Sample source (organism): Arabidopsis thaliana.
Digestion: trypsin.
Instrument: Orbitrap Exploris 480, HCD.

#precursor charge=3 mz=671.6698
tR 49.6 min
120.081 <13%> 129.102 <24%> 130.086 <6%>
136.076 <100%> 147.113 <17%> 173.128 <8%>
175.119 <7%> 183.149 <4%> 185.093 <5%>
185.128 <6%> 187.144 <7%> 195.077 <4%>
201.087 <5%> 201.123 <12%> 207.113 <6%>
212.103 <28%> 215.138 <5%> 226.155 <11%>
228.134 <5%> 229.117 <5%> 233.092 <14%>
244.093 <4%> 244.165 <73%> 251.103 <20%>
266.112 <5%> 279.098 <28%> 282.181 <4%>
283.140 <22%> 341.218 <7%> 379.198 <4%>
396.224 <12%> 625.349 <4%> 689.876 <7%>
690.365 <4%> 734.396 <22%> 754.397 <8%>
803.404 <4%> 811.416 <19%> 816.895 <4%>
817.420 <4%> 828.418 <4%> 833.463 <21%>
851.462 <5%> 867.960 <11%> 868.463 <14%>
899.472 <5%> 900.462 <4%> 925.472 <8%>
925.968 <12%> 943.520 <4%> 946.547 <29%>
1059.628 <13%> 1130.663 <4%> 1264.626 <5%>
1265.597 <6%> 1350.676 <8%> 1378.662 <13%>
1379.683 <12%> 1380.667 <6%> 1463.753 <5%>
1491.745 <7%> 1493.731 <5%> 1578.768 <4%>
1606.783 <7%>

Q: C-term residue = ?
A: K (lysine).

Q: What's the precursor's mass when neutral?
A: A neutral mass of 2011.988 Da follows from (m/z − 1.00728) × 3.

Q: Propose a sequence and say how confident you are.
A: YDINEEELRPYFSLPK (firm, 99%)

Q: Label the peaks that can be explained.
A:
120.081,Imm-F
129.102,y1-H2O
130.086,y1-NH3
136.076,Imm-Y
147.113,y1
173.128,SL-CO internal
201.123,SL internal
226.155,y2-H2O
228.134,IN internal
229.117,DI internal
244.093,NE internal
244.165,y2
251.103,a2
279.098,b2
625.349,y10²⁺
689.876,y11²⁺
754.397,y12²⁺
811.416,y13²⁺
833.463,y7-H2O
851.462,y7
867.960,y14²⁺
868.463,y14²⁺ iso1
925.472,y15²⁺
925.968,y15²⁺ iso1

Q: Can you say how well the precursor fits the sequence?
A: Referenced to the computed m/z of 671.6703, the error is -0.8 ppm.

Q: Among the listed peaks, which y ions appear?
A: y1, y2, y7, y10, y11, y12, y13, y14 and y15.